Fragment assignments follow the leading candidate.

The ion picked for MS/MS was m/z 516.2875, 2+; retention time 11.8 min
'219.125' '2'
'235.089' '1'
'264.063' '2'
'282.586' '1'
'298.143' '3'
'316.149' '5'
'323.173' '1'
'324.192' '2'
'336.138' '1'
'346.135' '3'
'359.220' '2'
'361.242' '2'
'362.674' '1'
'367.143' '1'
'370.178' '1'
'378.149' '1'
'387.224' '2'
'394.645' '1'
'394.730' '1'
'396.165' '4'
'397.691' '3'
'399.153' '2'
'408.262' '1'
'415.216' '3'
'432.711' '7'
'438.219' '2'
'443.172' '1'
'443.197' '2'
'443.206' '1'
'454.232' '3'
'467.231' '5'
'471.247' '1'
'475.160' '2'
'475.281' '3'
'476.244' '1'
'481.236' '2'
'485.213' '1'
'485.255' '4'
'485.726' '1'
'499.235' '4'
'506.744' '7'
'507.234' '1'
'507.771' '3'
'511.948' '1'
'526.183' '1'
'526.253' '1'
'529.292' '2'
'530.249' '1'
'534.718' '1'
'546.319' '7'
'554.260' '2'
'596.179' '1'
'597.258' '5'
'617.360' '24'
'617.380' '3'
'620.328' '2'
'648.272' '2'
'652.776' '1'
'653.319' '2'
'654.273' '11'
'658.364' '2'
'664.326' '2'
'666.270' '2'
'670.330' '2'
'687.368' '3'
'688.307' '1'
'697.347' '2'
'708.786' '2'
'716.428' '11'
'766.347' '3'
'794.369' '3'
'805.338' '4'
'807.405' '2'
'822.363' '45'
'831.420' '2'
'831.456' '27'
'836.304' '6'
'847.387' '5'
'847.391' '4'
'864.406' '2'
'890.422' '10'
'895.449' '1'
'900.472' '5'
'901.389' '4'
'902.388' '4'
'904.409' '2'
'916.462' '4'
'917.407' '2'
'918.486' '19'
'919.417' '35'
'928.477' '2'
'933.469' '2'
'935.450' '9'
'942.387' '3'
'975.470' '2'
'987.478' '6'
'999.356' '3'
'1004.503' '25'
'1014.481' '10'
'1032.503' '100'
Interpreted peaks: 298.143 = b3-H2O+, 316.149 = b3+, 361.242 = y3+, 387.224 = a4+, 415.216 = b4+, 475.281 = y4+, 507.771 = parent-NH3++, 529.292 = y5-NH3+, 546.319 = y5+, 617.360 = y6+, 653.319 = b7-H2O+, 716.428 = y7+, 831.456 = y8+, 900.472 = y9-H2O+, 918.486 = y9+
Potential peptides: {"LSDVAANTLK": "firm"}
Calculated monoisotopic mass: 1030.5659 Da
Intensity explained: 22%
Cleavages seen: 7 of 9
Precursor neutral mass: 1030.560 Da
Order taken from the database: T8-K10

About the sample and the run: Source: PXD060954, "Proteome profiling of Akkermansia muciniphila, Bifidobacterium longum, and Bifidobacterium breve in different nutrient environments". The analysed material came from Akkermansia muciniphila ATCC BAA-835. The sample: strain: ATCC BAA-835; treatment: monoculture; medium: BHI base medium; material: cell pellet; time: 24 h. The sample was digested using trypsin. For these measurements the instrument was timsTOF Pro.